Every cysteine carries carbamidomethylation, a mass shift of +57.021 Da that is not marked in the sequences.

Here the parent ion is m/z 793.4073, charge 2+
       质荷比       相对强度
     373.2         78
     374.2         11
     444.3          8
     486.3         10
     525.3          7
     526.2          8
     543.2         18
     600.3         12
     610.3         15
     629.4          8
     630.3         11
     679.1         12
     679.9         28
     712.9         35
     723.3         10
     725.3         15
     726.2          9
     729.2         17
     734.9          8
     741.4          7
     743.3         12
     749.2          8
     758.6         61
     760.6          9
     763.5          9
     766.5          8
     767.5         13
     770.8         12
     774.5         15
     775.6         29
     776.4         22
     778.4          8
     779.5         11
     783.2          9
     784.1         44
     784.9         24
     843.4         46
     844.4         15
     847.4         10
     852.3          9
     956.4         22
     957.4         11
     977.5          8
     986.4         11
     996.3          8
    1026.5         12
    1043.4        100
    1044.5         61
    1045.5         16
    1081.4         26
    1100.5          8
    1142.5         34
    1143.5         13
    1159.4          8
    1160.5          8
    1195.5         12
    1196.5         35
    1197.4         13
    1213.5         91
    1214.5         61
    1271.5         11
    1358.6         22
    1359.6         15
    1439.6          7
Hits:
  NLSEVSLNENLPEK | 99%
Chemical formula: C67H112N18O26; Monoisotopic mass: 1584.7995 Da; Mass error: +0.3 ppm; Bonds covered: 11 of 13; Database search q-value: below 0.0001; Observed mass: 1584.800 Da; Residues the ladder does not order: N1-L2, P12-E13
Ion assignments: {"y3": 373.2, "y3 M+1": 374.2, "y4": 486.3, "b5-H2O": 525.3, "b5-NH3": 526.2, "b5": 543.2, "y5": 600.3, "b6": 630.3, "y12²⁺": 679.9, "b7-H2O": 725.3, "b7-H2O M+1": 726.2, "y6": 729.2, "b7": 743.3, "prec-H2O²⁺": 784.1, "y7": 843.4, "y7 M+1": 844.4, "y8": 956.4, "y8 M+1": 957.4, "b9": 986.4, "y9-NH3": 1026.5, "y9": 1043.4, "y9 M+1": 1044.5, "b10": 1100.5, "y10": 1142.5, "y10 M+1": 1143.5, "b11-H2O": 1195.5, "b11-NH3": 1196.5, "b11-NH3 M+1": 1197.4, "b11": 1213.5, "b11 M+1": 1214.5, "y11": 1271.5, "y12": 1358.6, "y12 M+1": 1359.6, "b13": 1439.6}

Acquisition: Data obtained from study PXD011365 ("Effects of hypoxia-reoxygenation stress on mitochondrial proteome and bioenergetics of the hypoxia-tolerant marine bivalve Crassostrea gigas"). The biological source of the sample is Magallana gigas. Digestion of the proteins employed trypsin. The fragment scans are low resolution (about ±0.5 m/z).